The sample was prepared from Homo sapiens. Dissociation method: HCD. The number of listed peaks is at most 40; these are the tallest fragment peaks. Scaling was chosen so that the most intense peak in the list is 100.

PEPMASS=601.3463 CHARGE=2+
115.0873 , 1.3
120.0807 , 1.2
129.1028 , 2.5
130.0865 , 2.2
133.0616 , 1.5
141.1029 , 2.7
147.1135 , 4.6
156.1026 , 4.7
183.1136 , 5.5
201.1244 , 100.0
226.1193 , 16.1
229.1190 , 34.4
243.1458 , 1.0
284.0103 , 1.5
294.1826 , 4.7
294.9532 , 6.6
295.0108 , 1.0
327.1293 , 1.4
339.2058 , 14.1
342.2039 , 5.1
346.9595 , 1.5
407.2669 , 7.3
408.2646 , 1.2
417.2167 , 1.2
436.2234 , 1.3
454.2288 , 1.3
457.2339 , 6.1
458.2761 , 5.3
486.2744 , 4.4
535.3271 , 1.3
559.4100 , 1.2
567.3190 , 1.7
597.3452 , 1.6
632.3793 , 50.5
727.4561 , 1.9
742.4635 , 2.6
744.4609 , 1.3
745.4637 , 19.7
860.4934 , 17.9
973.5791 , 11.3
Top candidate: DIIDIPQLFK (near certain)
PTMs: none; Formula: C57H92N12O16; Monoisotopic mass: 1200.6754 Da; Precursor mass error: +2.2 ppm; Intensity explained: 86%; Bond coverage: 8 of 9; Measured neutral mass: 1200.678 Da
Peak annotations: {"147.1135": "y1 +K", "294.1826": "y2 +F", "407.2669": "y3 +L", "535.3271": "y4 +Q", "632.3793": "y5 +P", "745.4637": "y6 +I", "860.4934": "y7 +D", "973.5791": "y8 +I", "229.1190": "b2 +DI", "342.2039": "b3 +I", "457.2339": "b4 +D", "129.1028": "y1-H2O", "130.0865": "y1-NH3", "201.1244": "a2", "226.1193": "int. PQ", "339.2058": "int. IPQ", "454.2288": "int. DIPQ", "486.2744": "int. PQLF", "120.0807": "F immonium"}